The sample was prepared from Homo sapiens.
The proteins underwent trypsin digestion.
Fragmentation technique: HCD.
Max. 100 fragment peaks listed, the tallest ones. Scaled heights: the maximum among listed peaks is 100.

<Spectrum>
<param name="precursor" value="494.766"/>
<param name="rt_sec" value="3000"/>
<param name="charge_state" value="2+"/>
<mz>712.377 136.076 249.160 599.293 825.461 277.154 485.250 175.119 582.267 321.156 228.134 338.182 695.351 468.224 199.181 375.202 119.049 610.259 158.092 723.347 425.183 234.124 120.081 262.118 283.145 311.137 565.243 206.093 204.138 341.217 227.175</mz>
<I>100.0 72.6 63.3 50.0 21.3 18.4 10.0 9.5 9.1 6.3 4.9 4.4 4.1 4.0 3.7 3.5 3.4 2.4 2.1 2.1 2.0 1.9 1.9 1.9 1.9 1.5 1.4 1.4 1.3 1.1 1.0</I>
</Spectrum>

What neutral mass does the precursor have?
987.517 Da, found by subtracting 1.00728 from the m/z and multiplying the difference by 2.

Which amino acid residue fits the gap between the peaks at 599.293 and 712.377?
They sit 113.084 apart, and that matches leucine or isoleucine (L/I) (residue mass 113.084).

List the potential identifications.
YLINFYR
Probability: 99%
Also possible: none found

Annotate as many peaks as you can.
175.119 → y1
338.182 → y2
485.250 → y3
599.293 → y4
712.377 → y5
825.461 → y6
277.154 → b2
158.092 → y1-NH3
321.156 → y2-NH3
468.224 → y3-NH3
582.267 → y4-NH3
695.351 → y5-NH3
249.160 → a2
199.181 → internal LI-CO
227.175 → internal LI
228.134 → internal IN
234.124 → internal NF-CO
262.118 → internal NF
283.145 → internal FY-CO
311.137 → internal FY
341.217 → internal LIN
375.202 → internal INF
425.183 → internal NFY
120.081 → F immonium
136.076 → Y immonium